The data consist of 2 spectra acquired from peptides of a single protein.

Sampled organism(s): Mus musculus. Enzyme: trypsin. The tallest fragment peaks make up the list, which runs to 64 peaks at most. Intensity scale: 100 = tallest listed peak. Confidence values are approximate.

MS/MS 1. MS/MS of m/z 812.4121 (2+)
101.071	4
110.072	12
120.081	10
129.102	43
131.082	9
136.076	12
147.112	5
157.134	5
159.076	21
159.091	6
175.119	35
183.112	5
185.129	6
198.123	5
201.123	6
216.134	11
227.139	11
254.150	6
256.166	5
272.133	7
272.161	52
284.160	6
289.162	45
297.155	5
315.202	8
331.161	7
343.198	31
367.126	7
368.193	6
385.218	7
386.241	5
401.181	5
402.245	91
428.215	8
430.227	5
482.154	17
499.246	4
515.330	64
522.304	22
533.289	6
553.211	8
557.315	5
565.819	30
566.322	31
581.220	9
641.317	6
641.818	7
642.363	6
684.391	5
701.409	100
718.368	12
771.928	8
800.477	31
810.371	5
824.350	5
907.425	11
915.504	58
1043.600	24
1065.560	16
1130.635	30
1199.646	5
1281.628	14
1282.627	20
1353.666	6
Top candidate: SALAC[+47.9847]SKDVWILNR
Probability: 0.90
Could also be: none
Fragment ions: 701.409 [y5] | 402.245 [y3] | 515.330 [y4] | 915.504 [y7] | 272.161 [b3] | 289.162 [y2] | 175.119 [y1] | 343.198 [b4] | 566.322 [y9^2+ isotope] | 800.477 [y6] | 1130.635 [y9] | 565.819 [y9^2+] | 1043.600 [y8] | 522.304 [y8^2+] | 159.076 [b2] | 1282.627 [y10 isotope] | 482.154 [internal-C[+47.9847]SKD] | 1281.628 [y10] | 216.134 [internal-SK] | 581.220 [b6] | 131.082 [a2] | 315.202 [a4] | 331.161 [internal-SKD] | 641.818 [y10^2+ isotope] | 385.218 [y3-NH3] | 272.133 [y2-NH3] | 367.126 [internal-C[+47.9847]SK] | 185.129 [internal-AL] | 159.091 [imm W] | 254.150 [b3-H2O] | 641.317 [y10^2+] | 430.227 [internal-SKDV] | 256.166 [internal-ALA] | 198.123 [internal-SK-H2O] | 157.134 [internal-AL-CO] | 824.350 [b8] | 401.181 [internal-DVW]

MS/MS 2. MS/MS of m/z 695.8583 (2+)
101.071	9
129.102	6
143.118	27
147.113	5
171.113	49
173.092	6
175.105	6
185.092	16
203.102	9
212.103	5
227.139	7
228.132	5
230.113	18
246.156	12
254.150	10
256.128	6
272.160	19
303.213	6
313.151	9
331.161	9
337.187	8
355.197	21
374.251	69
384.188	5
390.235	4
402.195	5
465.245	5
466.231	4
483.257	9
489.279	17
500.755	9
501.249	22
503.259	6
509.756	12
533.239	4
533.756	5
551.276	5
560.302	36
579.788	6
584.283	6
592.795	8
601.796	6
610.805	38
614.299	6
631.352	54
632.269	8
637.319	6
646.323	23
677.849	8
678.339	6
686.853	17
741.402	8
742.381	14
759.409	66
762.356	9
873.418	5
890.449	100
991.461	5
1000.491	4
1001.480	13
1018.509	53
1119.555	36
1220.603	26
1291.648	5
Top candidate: VATTQMQAADARK
Probability: 0.99
Could also be: none
Fragment ions: 890.449 [y8] | 374.251 [y3] | 759.409 [y7] | 631.352 [y6] | 1018.509 [y9] | 171.113 [b2] | 610.805 [y11^2+] | 1119.555 [y10] | 143.118 [a2] | 1220.603 [y11] | 646.323 [y12^2+] | 501.249 [y9-NH3^2+] | 355.197 [b4-H2O] | 272.160 [b3] | 230.113 [internal-TQ] | 489.279 [y4] | 686.853 [p-H2O^2+] | 185.092 [internal-TT-H2O] | 742.381 [y7-NH3] | 1001.480 [y9-NH3] | 509.756 [y9^2+] | 254.150 [b3-H2O] | 500.755 [y9-H2O^2+] | 203.102 [internal-TT] | 313.151 [internal-TTQ-H2O] | 331.161 [internal-TTQ] | 483.257 [b5-H2O] | 101.071 [imm Q] | 741.402 [y7-H2O] | 637.319 [y12-H2O^2+] | 129.102 [y1-H2O] | 601.796 [y11-H2O^2+] | 173.092 [internal-AT] | 303.213 [y2] | 614.299 [b6-H2O] | 873.418 [y8-NH3] | 402.195 [internal-ATTQ] | 551.276 [y10-H2O^2+] | 1291.648 [y12] | 212.103 [internal-TQ-H2O] | 147.113 [y1] | 1000.491 [y9-H2O]

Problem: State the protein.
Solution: Aminopeptidase N (Anpep, P97449).

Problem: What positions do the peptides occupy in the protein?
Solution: VATTQMQAADARK (207-219), SALACSKDVWILNR (829-842).

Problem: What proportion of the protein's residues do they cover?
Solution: 27 of 966 residues; coverage 3%.